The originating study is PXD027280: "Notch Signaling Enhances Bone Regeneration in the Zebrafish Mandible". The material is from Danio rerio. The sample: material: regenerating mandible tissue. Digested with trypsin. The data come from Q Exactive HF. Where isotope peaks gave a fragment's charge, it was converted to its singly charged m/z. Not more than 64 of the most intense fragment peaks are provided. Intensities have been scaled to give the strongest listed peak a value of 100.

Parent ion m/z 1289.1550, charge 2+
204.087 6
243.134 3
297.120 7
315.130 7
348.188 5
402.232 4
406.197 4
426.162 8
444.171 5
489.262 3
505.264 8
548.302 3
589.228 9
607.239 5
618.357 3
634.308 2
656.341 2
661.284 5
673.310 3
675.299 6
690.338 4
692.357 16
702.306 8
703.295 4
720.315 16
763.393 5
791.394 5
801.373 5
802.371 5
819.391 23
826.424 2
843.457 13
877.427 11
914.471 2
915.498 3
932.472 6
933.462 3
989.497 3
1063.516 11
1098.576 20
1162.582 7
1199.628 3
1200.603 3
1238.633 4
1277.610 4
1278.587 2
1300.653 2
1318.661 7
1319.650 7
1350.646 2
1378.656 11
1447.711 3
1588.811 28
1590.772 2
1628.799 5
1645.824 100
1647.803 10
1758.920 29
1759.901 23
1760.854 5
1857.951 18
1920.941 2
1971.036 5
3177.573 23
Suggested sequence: EGQEYLVIGPITDVWNAGSTVSNK
Confidence: strong
Other possibilities: none
Modified residues: none
Formula: C114H177N29O39
Calculated mass: 2576.2758 Da
Mass error: +7.6 ppm
Cleavages seen: 16 of 23
Measured neutral mass: 2576.295 Da
Order not shown by the fragments: E1-Q3, P10-I11, G18-S19, T20-V21, S22-K24
Peak annotations: 297.120 [b3-H2O] | 315.130 [b3] | 348.188 [y3] | 406.197 [int. EYL] | 426.162 [b4-H2O] | 444.171 [b4] | 505.264 [int. EYLV] | 548.302 [y5] | 589.228 [b5-H2O] | 607.239 [b5] | 692.357 [y7] | 702.306 [b6-H2O] | 703.295 [b6-NH3] | 720.315 [b6] | 763.393 [y8] | 791.394 [a7] | 801.373 [b7-H2O] | 802.371 [b7-NH3] | 819.391 [b7] | 877.427 [y9] | 914.471 [b8-H2O] | 932.472 [b8] | 989.497 [b9] | 1063.516 [y10] | 1162.582 [y11] | 1199.628 [b11] | 1277.610 [y12] | 1378.656 [y13] | 1588.811 [y15] | 1628.799 [y16-NH3] | 1645.824 [y16] | 1758.920 [y17] | 1857.951 [y18] | 1971.036 [y19]